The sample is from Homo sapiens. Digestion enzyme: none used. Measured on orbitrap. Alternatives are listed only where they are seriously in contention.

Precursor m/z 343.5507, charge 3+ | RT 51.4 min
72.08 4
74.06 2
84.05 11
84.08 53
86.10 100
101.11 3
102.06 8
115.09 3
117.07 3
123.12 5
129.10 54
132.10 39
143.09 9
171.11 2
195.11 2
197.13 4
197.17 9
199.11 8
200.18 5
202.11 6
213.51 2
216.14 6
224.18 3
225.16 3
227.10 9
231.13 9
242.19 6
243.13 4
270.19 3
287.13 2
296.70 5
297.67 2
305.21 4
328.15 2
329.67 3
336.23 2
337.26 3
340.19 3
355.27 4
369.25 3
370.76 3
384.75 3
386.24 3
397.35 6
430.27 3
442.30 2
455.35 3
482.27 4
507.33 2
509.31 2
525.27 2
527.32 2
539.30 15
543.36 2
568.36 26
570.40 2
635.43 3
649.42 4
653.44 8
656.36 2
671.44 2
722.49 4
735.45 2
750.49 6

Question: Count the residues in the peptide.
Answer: The peptide is 9 residues long.

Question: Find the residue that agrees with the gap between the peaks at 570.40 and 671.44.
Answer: The spacing comes out at 101.04. That corresponds to threonine (T), residue mass 101.05.

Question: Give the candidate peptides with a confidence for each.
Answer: KLLSKTPEL (0.98)

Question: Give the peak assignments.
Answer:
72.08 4 unknown
74.06 2 imm. T
84.05 11 imm. E-H2O
84.08 53 imm. K-NH3
86.10 100 imm. L/I
101.11 3 a1
102.06 8 imm. E
115.09 3 unknown
117.07 3 unknown
123.12 5 unknown
129.10 54 unknown
132.10 39 y1
143.09 9 unknown
171.11 2 unknown
195.11 2 unknown
197.13 4 unknown
197.17 9 unknown
199.11 8 unknown
200.18 5 unknown
202.11 6 unknown
213.51 2 unknown
216.14 6 unknown
224.18 3 b2-H2O
225.16 3 b2-NH3
227.10 9 unknown
231.13 9 unknown
242.19 6 b2
243.13 4 y2-H2O
270.19 3 unknown
287.13 2 unknown
296.70 5 unknown
297.67 2 unknown
305.21 4 unknown
328.15 2 internal-TPE
329.67 3 unknown
336.23 2 b6 2+
337.26 3 b3-H2O
340.19 3 y3-H2O
355.27 4 b3
369.25 3 unknown
370.76 3 unknown
384.75 3 b7 2+
386.24 3 unknown
397.35 6 unknown
430.27 3 internal-LSKT
442.30 2 b4
455.35 3 unknown
482.27 4 unknown
507.33 2 unknown
509.31 2 unknown
525.27 2 unknown
527.32 2 unknown
539.30 15 unknown
543.36 2 unknown
568.36 26 unknown
570.40 2 b5
635.43 3 unknown
649.42 4 unknown
653.44 8 b6-H2O
656.36 2 y6-H2O
671.44 2 b6
722.49 4 unknown
735.45 2 unknown
750.49 6 b7-H2O

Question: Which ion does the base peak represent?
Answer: m/z 86.10, ion imm. L/I, the immonium ion of leucine or isoleucine.

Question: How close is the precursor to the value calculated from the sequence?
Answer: Against the calculated m/z of 343.5499, the error is +2.4 ppm.